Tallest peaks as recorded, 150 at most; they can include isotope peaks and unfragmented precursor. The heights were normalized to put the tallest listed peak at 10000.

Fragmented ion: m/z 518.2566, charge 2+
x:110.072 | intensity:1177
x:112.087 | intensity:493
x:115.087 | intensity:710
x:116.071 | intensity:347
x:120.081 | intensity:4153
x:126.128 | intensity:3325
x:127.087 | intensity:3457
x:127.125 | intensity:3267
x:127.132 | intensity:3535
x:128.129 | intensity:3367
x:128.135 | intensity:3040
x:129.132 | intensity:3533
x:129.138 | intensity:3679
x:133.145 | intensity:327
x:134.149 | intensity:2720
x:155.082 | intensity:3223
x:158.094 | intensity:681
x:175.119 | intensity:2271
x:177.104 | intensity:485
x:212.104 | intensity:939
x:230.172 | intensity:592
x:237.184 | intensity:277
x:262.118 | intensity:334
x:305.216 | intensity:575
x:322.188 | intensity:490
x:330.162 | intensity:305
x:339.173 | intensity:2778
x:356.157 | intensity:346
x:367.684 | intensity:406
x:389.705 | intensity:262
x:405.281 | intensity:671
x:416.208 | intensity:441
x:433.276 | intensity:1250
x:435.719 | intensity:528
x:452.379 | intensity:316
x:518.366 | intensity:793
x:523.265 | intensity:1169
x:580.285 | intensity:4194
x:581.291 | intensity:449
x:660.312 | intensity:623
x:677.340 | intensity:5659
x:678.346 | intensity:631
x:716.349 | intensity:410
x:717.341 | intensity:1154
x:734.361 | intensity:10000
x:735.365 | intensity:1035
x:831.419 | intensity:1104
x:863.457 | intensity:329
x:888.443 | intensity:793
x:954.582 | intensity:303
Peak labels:
y1: 175.119
y2: 322.188
y4: 523.265
y5: 580.285
y6: 677.340
y6^2: 339.173
y7: 734.361
y7^2: 367.684
y8: 831.419
y8^2: 416.208
y9: 888.443
y1-NH3: 158.094
y6-NH3: 660.312
y7-H2O: 716.349
y7-NH3: 717.341
y9-H2O^2: 435.719
a2: 177.104
GP-CO internal: 127.087
GP internal: 155.082
GPG internal: 212.104
NF internal: 262.118
PGSN internal: 356.157
imm R-NH3: 112.087
imm F: 120.081
y5 iso1: 581.291
y6 iso1: 678.346
y7 iso1: 735.365
Top hit: FGPGPGSNFR
Certainty: firm, 99%
Formula: C47H66N14O13 | Bonds covered: 8 of 9 | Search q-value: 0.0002 | Cleavage: one end was not made by the enzyme

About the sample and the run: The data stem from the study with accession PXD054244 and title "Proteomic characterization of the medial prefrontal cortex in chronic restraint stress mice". organism=Mus musculus. Recorded for this sample: material: medial prefrontal cortex. Digestion enzyme: trypsin. Run on Orbitrap Fusion Lumos.